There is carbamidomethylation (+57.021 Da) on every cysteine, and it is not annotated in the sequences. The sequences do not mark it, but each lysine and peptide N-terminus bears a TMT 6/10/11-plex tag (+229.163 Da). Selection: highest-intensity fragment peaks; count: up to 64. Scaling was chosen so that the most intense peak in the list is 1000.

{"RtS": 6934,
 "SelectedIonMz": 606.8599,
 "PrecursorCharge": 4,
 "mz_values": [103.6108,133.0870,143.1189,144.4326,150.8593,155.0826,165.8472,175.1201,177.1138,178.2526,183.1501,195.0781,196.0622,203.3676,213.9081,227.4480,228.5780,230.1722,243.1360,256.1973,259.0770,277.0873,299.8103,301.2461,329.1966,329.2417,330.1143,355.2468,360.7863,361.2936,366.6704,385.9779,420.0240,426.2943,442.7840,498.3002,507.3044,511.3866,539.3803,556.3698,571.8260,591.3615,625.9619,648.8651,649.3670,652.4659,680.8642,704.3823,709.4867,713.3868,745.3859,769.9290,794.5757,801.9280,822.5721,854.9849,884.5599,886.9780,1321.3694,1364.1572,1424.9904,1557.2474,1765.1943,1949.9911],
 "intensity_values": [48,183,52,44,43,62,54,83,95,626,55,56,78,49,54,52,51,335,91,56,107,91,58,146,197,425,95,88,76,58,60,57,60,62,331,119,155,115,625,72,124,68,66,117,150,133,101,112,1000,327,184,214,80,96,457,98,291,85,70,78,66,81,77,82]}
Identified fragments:
* 175.1201 = y1 +R
* 329.1966 = y3 +PG
* 884.5599 = y6 +PTK
* 442.7840 = y6²⁺
* 507.3044 = y7²⁺ +E
* 571.8260 = y8²⁺ +E
* 680.8642 = y10²⁺ +M[Oxidation]A
* 745.3859 = y11²⁺ +E
* 801.9280 = y12²⁺ +L
* 886.9780 = y14²⁺ +GL
* 329.2417 = b1 +V
* 426.2943 = b2 +P
* 539.3803 = b3 +I
* 652.4659 = b4 +I
* 709.4867 = b5 +G
* 822.5721 = b6 +L
* 498.3002 = y7-H2O²⁺
* 648.8651 = y10-CH4SO²⁺
* 713.3868 = y11-CH4SO²⁺
* 769.9290 = y12-CH4SO²⁺
* 854.9849 = y14-CH4SO²⁺
* 301.2461 = a1
* 511.3866 = a3
* 794.5757 = a6
* 155.0826 = int(PG)
* 243.1360 = int(LE)
* 259.0770 = int(EM[Oxidation]-H2O)
* 277.0873 = int(EM[Oxidation])
* 556.3698 = int(PTK)
* 230.1722 = intact tag
* 649.3670 = y10-CH4SO²⁺+i
Proposed sequence: VPIIGLLEM[Oxidation]AEEPTKPGR (prob. 99%)
Mods: oxidation on M9
Bond coverage: 13 of 17
Observed mass: 2423.410 Da
Order not fixed by the main ion series: M9-A10, P13-K15, P16-G17

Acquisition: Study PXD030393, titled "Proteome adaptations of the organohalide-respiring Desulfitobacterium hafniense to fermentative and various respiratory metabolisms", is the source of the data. The sample originates from Desulfitobacterium hafniense DCB-2. Experimental condition: strain: DCB-2; material: cells; extract: OFF-Gel peptide fraction; fraction: 03. Digest: trypsin. Acquired on Orbitrap Fusion Lumos with HCD.